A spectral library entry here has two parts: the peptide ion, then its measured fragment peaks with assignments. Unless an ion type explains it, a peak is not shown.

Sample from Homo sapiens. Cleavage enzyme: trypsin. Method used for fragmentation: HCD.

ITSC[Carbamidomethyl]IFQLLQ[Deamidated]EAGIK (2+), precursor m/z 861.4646
187.14;13 "a2"
197.13;9 "b2-H2O"
215.14;15 "b2"
246.13;8 "int. C[Carbamidomethyl]I-CO"
248.07;21 "int. SC[Carbamidomethyl]"
258.11;5 "int. EAG"
260.20;3 "y2"
274.12;6 "int. C[Carbamidomethyl]I"
276.13;5 "int. FQ"
284.16;11 "b3-H2O"
317.22;13 "y3"
331.11;5 "int. TSC[Carbamidomethyl]-H2O"
349.12;8 "int. TSC[Carbamidomethyl]"
361.15;11 "int. SC[Carbamidomethyl]I"
371.19;18 "int. EAGI"
388.26;18 "y4"
389.22;7 "int. IFQ"
434.21;5 "a4"
444.19;14 "b4-H2O"
462.20;19 "b4"
484.28;6 "int. QLLQ[Deamidated]"
502.30;4 "int. IFQL"
517.30;16 "y5"
547.29;8 "a5"
557.27;4 "b5-H2O"
575.29;5 "b5"
628.33;4 "y6-H2O"
646.34;24 "y6"
759.42;40 "y7"
850.41;7 "b7"
872.51;40 "y8"
963.50;4 "b8"
982.56;7 "y9-H2O"
983.54;16 "y9-NH3"
1000.57;37 "y9"
1147.64;100 "y10"
1260.72;27 "y11"
1420.75;11 "y12"
1507.78;29 "y13"
Reliability: 99%